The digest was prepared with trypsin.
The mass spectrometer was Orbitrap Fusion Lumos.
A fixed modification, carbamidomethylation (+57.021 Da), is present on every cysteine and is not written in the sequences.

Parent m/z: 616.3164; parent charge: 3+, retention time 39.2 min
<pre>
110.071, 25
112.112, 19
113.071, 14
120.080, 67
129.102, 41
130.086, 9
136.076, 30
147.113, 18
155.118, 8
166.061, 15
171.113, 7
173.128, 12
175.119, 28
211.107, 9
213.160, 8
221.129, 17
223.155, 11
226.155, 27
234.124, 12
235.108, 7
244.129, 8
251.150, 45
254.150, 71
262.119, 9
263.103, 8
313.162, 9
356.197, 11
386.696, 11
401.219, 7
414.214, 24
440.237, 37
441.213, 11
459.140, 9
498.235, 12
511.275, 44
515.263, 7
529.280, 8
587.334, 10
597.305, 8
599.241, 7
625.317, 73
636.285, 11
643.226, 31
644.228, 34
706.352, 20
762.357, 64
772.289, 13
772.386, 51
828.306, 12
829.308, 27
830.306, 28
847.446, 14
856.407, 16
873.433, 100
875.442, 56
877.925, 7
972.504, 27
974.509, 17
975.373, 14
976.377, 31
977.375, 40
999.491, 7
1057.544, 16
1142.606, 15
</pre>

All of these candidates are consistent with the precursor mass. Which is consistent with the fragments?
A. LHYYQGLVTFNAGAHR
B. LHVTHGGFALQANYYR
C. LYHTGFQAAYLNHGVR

Pick A, LHYYQGLVTFNAGAHR.

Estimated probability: 99%
Fragment ions:
- y(1), 175.119
- y(4), 440.237
- y(5), 511.275
- y(6), 625.317
- y(6)++, 313.162
- y(7), 772.386
- y(7)++, 386.696
- y(8), 873.433
- y(9), 972.504
- y(11), 1142.606
- b(2), 251.150
- b(3), 414.214
- b(6), 762.357
- b(7), 875.442
- b(8), 974.509
- y(8)-NH3, 856.407
- b(9)-H2O, 1057.544
- b(9)-H2O++, 529.280
- a(2), 223.155
- a(7), 847.446
- int(GL), 171.113
- int(LV), 213.160
- int(FN-CO), 234.124
- int(FN), 262.119
- immonium H, 110.071
- immonium F, 120.080
- immonium Y, 136.076